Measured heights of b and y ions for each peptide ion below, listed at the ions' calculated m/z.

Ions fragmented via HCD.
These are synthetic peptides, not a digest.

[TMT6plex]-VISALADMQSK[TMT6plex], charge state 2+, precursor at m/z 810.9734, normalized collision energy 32
<peaks>
329.239 [10000] [b1];
376.276 [2856] [y1];
442.323 [7144] [b2];
463.308 [2856] [y2];
529.355 [4285] [b3];
591.366 [1428] [y3];
600.392 [5713] [b4];
713.476 [5713] [b5];
722.407 [8569] [y4];
784.513 [2856] [b6];
837.434 [4285] [y5];
899.540 [8569] [b7];
908.471 [5713] [y6];
1021.555 [4285] [y7];
1092.592 [2856] [y8];
1158.639 [1428] [b9];
1179.624 [7144] [y9];
1292.708 [7144] [y10]
</peaks>

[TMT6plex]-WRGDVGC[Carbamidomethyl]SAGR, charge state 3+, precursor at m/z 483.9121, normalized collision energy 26
<peaks>
175.119 [1100] [y1];
232.140 [200] [y2];
275.624 [300] [y5 2+];
286.679 [800] [b2 2+];
303.178 [400] [y3];
304.134 [200] [y6 2+];
353.669 [200] [y7 2+];
372.703 [10000] [b4 2+];
390.210 [1400] [y4];
416.250 [100] [b1];
422.237 [600] [b5 2+];
450.748 [400] [b6 2+];
530.763 [700] [b7 2+];
550.240 [900] [y5];
574.279 [1100] [b8 2+];
607.262 [2900] [y6];
609.798 [2000] [b9 2+];
638.309 [2900] [b10 2+];
706.330 [4099] [y7];
821.357 [200] [y8];
878.378 [300] [y9]
</peaks>

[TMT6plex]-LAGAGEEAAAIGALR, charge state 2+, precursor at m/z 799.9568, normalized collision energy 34
<peaks>
175.119 [5000] [y1];
288.203 [500] [y2];
343.254 [10000] [b1];
359.240 [400] [y3];
414.291 [6001] [b2];
416.262 [1500] [y4];
471.313 [2400] [b3];
500.775 [1100] [y10 2+];
529.346 [700] [y5];
542.350 [2700] [b4];
599.371 [800] [b5];
600.383 [1000] [y6];
671.420 [900] [y7];
728.414 [1899] [b6];
742.457 [2700] [y8];
857.457 [2100] [b7];
871.500 [1801] [y9];
928.494 [1200] [b8];
999.531 [1300] [b9];
1000.542 [800] [y10];
1057.564 [2100] [y11];
1070.568 [2200] [b10];
1128.601 [900] [y12];
1183.652 [900] [b11];
1185.622 [3101] [y13];
1240.673 [500] [b12];
1256.659 [4900] [y14];
1311.711 [600] [b13];
1424.795 [600] [b14]
</peaks>

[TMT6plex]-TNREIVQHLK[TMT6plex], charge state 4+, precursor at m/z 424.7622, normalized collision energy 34
<peaks>
245.184 [200] [y2 2+];
301.185 [400] [b3 2+];
313.713 [1200] [y3 2+];
331.218 [400] [b1];
365.706 [800] [b4 2+];
376.276 [7598] [y1];
403.230 [900] [b8 3+];
422.248 [1300] [b5 2+];
427.276 [200] [y5 2+];
440.924 [100] [b9 3+];
445.261 [1100] [b2];
471.782 [2800] [b6 2+];
483.819 [100] [y6 2+];
489.360 [5000] [y2];
535.811 [10000] [b7 2+];
548.340 [200] [y7 2+];
604.341 [1899] [b8 2+];
626.419 [600] [y3];
942.557 [200] [b6];
1070.616 [400] [b7]
</peaks>

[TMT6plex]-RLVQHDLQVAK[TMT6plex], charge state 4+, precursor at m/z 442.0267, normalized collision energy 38
<peaks>
288.519 [400] [b5 3+];
326.861 [2300] [b6 3+];
363.745 [700] [b4 2+];
364.556 [200] [b7 3+];
376.276 [2600] [y1];
386.271 [100] [b1];
407.242 [200] [b8 3+];
432.274 [1300] [b5 2+];
447.313 [4600] [y2];
489.788 [10000] [b6 2+];
546.330 [1100] [b7 2+];
546.381 [800] [y3];
610.359 [800] [b8 2+];
674.440 [200] [y4];
726.482 [200] [b4]
</peaks>

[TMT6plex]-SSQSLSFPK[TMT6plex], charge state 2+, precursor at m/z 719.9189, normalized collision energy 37
<peaks>
317.202 [1899] [b1];
376.276 [1200] [y1];
404.234 [1300] [b2];
473.328 [10000] [y2];
532.293 [1600] [b3];
619.325 [2400] [b4];
620.397 [1400] [y3];
707.429 [2200] [y4];
732.409 [2300] [b5];
819.441 [3601] [b6];
907.545 [1000] [y6];
966.509 [2100] [b7];
1035.604 [200] [y7];
1122.636 [500] [y8]
</peaks>

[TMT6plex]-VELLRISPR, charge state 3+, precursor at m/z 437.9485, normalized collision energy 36
<peaks>
136.589 [100] [y2 2+];
175.119 [5200] [y1];
180.106 [100] [y3 2+];
236.648 [200] [y4 2+];
272.172 [2500] [y2];
314.698 [600] [y5 2+];
329.239 [3101] [b1];
359.204 [4500] [y3];
371.240 [600] [y6 2+];
420.779 [5200] [b5 2+];
427.782 [4800] [y7 2+];
458.281 [10000] [b2];
472.288 [6201] [y4];
477.321 [900] [b6 2+];
492.303 [1899] [y8 2+];
520.837 [4299] [b7 2+];
569.363 [1500] [b8 2+];
571.365 [6899] [b3];
628.389 [100] [y5];
684.449 [1500] [b4];
983.600 [200] [y8]
</peaks>

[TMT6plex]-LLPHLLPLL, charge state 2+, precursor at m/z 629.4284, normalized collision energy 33
<peaks>
132.102 [600] [y1];
245.186 [2000] [y2];
342.239 [6602] [y3];
345.729 [10000] [b4 2+];
402.271 [6099] [b5 2+];
455.323 [1100] [y4];
456.338 [2700] [b2];
458.813 [3301] [b6 2+];
507.339 [700] [b7 2+];
553.391 [700] [b3];
563.881 [700] [b8 2+];
690.450 [2200] [b4];
803.534 [3201] [b5];
916.618 [4399] [b6]
</peaks>

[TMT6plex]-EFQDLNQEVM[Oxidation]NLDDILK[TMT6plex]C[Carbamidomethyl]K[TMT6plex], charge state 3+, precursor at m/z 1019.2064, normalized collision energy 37
<peaks>
359.213 [4800] [b1];
376.276 [2600] [y1];
447.286 [1000] [y3 2+];
503.828 [1600] [y4 2+];
506.281 [2700] [b2];
536.306 [3999] [y2];
560.370 [5898] [y5 2+];
617.883 [4199] [y6 2+];
634.340 [2800] [b3];
675.397 [500] [y7 2+];
731.939 [700] [y8 2+];
749.367 [10000] [b4];
788.960 [800] [y9 2+];
862.451 [3701] [b5];
893.564 [2200] [y3];
912.012 [100] [y11 2+];
976.494 [2900] [b6];
1006.648 [1700] [y4];
1104.552 [1500] [b7];
1119.732 [800] [y5];
1233.595 [2000] [b8];
1234.759 [500] [y6];
1332.663 [800] [b9];
1349.786 [900] [y7];
1462.870 [300] [y8];
1576.913 [200] [y9]
</peaks>

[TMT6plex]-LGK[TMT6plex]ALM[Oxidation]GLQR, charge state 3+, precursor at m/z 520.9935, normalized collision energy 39
<peaks>
175.119 [10000] [y1];
303.178 [690] [y2];
343.254 [2413] [b1];
379.270 [2413] [b3 2+];
400.276 [690] [b2];
414.789 [4482] [b4 2+];
471.331 [6206] [b5 2+];
473.283 [2069] [y4];
544.849 [1035] [b6 2+];
573.359 [3447] [b7 2+];
609.863 [1035] [y9 2+];
629.901 [1379] [b8 2+];
693.931 [1035] [b9 2+]
</peaks>